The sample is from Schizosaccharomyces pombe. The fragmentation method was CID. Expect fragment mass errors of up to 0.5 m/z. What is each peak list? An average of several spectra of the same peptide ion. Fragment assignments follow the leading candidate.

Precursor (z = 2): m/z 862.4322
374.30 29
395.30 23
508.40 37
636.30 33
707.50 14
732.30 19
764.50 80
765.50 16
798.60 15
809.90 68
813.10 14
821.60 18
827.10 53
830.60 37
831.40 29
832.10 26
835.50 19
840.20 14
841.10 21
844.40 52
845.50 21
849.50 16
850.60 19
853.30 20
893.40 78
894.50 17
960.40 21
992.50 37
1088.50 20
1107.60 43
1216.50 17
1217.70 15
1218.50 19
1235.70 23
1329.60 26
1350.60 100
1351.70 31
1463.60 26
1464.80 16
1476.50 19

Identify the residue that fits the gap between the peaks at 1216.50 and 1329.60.
The observed gap, 113.10, agrees with the residue mass of leucine or isoleucine (L/I), 113.08.

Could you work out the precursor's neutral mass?
Result 1722.850 Da; calc: (m/z − 1.00728) × 2.

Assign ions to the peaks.
y3 +FTK	395.30
y4 +L	508.40
y5 +Q	636.30
y6 +A	707.50
y7 +G	764.50
y8 +E	893.40
y9 +V	992.50
y10 +D	1107.60
y11 +Q	1235.70
y12 +D	1350.60
y13 +I	1463.60
b3 +M[+15.9949]LI	374.30
b6 +DQD	732.30
b8 +VE	960.40
b10 +GA	1088.50
b11 +Q	1216.50
b12 +L	1329.60
b13 +F	1476.50
y11-NH3	1218.50
parent-H2O^2+	853.30
y7 M+1	765.50
y8 M+1	894.50
b11 M+1	1217.70
y12 M+1	1351.70

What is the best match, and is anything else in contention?
1) M[+15.9949]LIDQDVEGAQLFTK - near certain, 99%

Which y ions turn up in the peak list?
y3, y4, y5, y6, y7, y8, y9, y10, y11, y12 and y13.

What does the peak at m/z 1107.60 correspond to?
You are looking at y10 at m/z 1107.60, which corresponds to the last 10 residues (DVEGAQLFTK), charge 1+.